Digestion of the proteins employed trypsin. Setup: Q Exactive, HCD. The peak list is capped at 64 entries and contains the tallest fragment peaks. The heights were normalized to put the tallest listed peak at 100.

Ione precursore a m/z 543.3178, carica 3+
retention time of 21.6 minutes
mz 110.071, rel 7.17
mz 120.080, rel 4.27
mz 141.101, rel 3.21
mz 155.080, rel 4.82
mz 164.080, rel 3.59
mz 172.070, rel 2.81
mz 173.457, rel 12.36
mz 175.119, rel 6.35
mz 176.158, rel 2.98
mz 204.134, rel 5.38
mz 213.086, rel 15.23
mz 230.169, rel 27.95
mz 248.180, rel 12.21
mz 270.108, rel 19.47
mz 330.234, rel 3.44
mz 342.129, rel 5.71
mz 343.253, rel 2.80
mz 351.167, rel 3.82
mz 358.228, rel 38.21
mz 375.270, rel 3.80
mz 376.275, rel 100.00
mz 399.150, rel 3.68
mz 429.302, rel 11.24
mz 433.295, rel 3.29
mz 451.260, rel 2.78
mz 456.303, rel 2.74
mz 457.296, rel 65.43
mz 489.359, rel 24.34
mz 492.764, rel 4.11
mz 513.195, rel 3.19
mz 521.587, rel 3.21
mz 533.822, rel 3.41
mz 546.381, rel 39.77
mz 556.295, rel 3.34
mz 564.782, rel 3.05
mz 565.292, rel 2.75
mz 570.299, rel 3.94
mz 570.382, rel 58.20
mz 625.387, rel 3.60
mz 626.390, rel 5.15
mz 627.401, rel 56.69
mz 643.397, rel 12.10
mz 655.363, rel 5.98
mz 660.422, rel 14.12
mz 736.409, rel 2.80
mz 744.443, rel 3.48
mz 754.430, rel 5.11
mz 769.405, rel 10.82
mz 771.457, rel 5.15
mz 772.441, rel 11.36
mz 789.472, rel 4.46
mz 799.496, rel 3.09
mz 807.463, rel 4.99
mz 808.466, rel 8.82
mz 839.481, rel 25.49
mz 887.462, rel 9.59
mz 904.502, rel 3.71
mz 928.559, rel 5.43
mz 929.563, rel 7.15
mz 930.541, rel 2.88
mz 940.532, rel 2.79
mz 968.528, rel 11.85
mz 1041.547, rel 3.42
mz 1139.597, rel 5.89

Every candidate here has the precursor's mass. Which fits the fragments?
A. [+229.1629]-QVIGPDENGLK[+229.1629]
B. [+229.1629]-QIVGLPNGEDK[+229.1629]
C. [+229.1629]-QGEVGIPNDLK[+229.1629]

Pick A, [+229.1629]-QVIGPDENGLK[+229.1629]. b and y ions matched in the spectrum: 13 for A, 4 for B and 5 for C.

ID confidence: 99%
Matched peaks: 155.080 -> GP internal; 172.070 -> NG internal; 213.086 -> PD internal; 230.169 -> whole tag; 270.108 -> GPD internal; 330.234 -> a1; 342.129 -> PDE internal; 358.228 -> b1; 376.275 -> y1; 399.150 -> GPDE internal; 429.302 -> a2; 457.296 -> b2; 489.359 -> y2; 492.764 -> y7-NH3++; 513.195 -> PDENG internal; 546.381 -> y3; 570.382 -> b3; 627.401 -> b4; 643.397 -> y4-NH3; 660.422 -> y4; 771.457 -> y5-H2O; 772.441 -> y5-NH3; 789.472 -> y5; 839.481 -> b6; 887.462 -> y6-NH3; 904.502 -> y6; 940.532 -> a7; 968.528 -> b7; 1041.547 -> y8-NH3; 1139.597 -> b9